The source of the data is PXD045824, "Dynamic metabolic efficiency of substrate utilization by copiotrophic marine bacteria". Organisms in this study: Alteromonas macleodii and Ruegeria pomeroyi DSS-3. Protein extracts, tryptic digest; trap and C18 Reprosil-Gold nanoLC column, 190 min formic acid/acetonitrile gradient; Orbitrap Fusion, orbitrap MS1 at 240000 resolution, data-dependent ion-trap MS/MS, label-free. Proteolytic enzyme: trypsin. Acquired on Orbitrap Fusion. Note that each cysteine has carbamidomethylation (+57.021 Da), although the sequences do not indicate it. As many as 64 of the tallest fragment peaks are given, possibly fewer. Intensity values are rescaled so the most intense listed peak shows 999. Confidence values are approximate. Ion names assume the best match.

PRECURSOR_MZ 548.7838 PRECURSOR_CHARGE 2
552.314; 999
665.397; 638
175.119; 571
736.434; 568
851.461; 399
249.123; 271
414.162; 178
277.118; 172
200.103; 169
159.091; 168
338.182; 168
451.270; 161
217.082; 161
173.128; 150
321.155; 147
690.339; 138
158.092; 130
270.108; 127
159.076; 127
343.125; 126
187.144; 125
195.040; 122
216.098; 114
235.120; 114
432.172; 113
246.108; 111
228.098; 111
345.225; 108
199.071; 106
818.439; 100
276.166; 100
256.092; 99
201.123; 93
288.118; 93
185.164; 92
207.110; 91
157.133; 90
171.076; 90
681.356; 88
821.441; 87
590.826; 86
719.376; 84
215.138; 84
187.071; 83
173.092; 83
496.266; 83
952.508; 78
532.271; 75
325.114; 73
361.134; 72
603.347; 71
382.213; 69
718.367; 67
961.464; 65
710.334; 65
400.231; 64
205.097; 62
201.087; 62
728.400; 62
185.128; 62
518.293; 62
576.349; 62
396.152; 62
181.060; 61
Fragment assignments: 175.119 = y1 +R, 338.182 = y2 +Y, 451.270 = y3 +L, 552.314 = y4 +T, 665.397 = y5 +I, 736.434 = y6 +A, 851.461 = y7 +D, 952.508 = y8 +T, 246.108 = b3 +SGT, 361.134 = b4 +D, 432.172 = b5 +A, 158.092 = y1-17, 321.155 = y2-17, 496.266 = y9-18(2+), 228.098 = b3-18, 343.125 = b4-18, 414.162 = b5-18, 157.133 = int AI-28, 159.076 = int GT, 185.128 = int AI, 187.071 = int DA, 187.144 = int IT-28, 199.071 = int TD-18, 215.138 = int IT, 217.082 = int TD, 270.108 = int TDA-18, 288.118 = int TDA
Likeliest peptide: SGTDAITLYR (confidence 0.99)
Molecular formula: C47H77N13O17 | Calculated monoisotopic mass: 1095.5560 Da | Precursor mass error: -2.7 ppm | Share of listed intensity explained: 61% | Backbone bonds with an ion: 8 of 9 | Protein's organism: Ruegeria pomeroyi | Observed mass: 1095.553 Da